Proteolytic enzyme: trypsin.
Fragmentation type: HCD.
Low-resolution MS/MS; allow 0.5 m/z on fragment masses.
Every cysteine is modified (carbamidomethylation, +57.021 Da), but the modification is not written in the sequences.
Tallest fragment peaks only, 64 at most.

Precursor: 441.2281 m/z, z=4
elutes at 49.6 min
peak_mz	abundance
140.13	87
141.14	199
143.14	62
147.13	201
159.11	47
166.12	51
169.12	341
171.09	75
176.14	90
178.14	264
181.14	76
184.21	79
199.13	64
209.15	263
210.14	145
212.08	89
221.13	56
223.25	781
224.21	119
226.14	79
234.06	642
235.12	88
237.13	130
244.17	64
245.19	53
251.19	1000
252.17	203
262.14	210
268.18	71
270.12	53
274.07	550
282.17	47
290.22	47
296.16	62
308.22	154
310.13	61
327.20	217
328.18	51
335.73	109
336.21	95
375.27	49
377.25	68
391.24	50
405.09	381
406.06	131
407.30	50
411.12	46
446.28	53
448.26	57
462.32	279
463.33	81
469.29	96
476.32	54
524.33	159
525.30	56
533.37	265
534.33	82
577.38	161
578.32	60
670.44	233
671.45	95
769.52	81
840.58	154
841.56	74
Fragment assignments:
147.13  y1
262.14  y2
375.27  y3
533.37  y5
670.44  y6
335.73  y6^2
769.52  y7
840.58  y8
469.29  y9^2
251.19  b2
577.38  b5
244.17  y2-H2O
223.25  a2
462.32  y4 or b4
534.33  y5 isotope
578.32  b5 isotope
671.45  y6 isotope
841.56  y8 isotope
Interpretation: HLPNDFTPAVHASLDK
Certainty: confident, 99%
PTMs: none | Elemental formula: C79H120N22O24 | Precursor neutral mass: 1760.883 Da | Specificity: one end was not made by the enzyme